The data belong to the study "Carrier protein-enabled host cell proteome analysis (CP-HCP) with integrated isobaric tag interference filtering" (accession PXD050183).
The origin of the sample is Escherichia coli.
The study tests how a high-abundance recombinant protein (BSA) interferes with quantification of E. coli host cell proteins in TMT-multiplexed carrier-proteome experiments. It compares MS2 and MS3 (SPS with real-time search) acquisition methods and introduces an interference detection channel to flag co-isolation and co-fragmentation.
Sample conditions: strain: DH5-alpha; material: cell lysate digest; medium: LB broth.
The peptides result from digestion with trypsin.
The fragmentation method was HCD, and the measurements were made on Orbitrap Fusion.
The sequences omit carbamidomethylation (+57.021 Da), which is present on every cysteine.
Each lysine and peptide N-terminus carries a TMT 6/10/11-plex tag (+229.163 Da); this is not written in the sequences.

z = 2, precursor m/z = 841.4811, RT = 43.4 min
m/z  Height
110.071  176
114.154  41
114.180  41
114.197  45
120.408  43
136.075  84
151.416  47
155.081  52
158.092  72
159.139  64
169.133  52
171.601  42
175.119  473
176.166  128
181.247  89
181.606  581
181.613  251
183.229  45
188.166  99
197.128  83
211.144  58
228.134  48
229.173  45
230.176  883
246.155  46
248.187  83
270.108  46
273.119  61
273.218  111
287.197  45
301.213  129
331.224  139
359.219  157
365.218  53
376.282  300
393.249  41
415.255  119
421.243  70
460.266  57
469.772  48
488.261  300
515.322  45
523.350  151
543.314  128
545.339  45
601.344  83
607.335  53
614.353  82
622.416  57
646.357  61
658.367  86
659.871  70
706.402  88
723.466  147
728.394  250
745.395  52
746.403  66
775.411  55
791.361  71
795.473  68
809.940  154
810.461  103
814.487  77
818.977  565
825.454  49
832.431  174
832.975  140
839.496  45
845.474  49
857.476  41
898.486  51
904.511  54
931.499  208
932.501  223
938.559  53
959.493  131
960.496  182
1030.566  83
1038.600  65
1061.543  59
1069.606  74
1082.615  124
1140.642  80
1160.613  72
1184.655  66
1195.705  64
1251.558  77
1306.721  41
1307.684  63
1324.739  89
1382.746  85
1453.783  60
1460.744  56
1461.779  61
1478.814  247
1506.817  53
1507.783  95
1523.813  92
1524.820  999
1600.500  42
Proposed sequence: EEIGSVDTVFK
How sure: high, 99%
Mods: only the fixed ones
Chemical formula: C70[13C]8H126N14[15N]2O24
Calculated mass: 1680.9340 Da
Mass error: +8.1 ppm
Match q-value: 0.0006
Protein match: Protein CreA (creA, P0AE93)
Protein's organism: Escherichia coli
Specificity: one end was not made by the enzyme
Explained peaks:
m/z 331.224: a1
m/z 359.219: b1
m/z 376.282: y1
m/z 460.266: a2
m/z 488.261: b2
m/z 523.350: y2
m/z 601.344: b3
m/z 622.416: y3
m/z 658.367: b4
m/z 723.466: y4
m/z 745.395: b5
m/z 832.975: p-NH3²⁺
m/z 931.499: a7
m/z 932.501: a7 isotope
m/z 959.493: b7
m/z 1306.721: y10-NH3